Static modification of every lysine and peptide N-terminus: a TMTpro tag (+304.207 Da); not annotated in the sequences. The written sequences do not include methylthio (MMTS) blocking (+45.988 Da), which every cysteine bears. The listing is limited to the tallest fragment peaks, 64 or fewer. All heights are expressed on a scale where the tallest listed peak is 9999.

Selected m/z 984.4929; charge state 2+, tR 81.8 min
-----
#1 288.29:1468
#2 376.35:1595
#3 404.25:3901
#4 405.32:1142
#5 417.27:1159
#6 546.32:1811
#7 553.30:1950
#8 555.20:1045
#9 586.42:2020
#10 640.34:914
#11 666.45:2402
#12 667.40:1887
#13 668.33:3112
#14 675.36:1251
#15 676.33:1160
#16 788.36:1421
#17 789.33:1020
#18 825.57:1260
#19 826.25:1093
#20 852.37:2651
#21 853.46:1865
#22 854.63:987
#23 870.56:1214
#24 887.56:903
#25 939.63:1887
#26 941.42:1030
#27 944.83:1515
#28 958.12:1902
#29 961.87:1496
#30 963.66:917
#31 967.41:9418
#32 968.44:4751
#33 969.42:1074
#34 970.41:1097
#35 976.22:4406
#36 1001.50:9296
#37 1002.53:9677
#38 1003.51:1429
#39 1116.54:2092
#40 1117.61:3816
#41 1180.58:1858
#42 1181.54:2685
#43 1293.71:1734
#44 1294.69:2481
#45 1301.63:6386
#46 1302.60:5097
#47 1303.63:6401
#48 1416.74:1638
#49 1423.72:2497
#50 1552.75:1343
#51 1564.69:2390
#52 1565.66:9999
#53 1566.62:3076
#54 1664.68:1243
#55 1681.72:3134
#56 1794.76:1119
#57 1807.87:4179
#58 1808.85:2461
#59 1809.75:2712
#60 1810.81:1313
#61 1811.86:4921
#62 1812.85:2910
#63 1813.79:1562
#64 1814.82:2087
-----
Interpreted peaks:
y2: 288.29
a1: 376.35
b1: 404.25
b1+i: 405.32
y3: 417.27
y4: 546.32
b2: 553.30
b3: 666.45
y5: 675.36
y6: 788.36
b5: 852.37
b5+i: 853.46
y7: 887.56
b6: 967.41
b6+i: 968.44
y8: 1001.50
y9: 1116.54
b8: 1180.58
b9: 1293.71
y11: 1302.60
y13: 1564.69
Peptide: VCIGEN(+0.98)NVIEEEIR (99%)
PTMs: deamidation on N6
Backbone bonds with an ion: 11 of 13
Source protein: ALK tyrosine kinase receptor (ALK, Q9UM73)
Position in protein: 793-806
Precursor neutral mass: 1966.971 Da
Order taken from the database: G4-E5, I13-R14

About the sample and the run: Organism: Homo sapiens. Sample details: strain: neuroblastoma cell line expressing inducible ALK-BirA*; material: cells; extract: streptavidin pull-down of biotinylated proteins. Enzyme: trypsin. The peptide ions were fragmented by CID; the mass spectrometer was Orbitrap Fusion Lumos. MS2 resolution: low (0.5 m/z tolerance).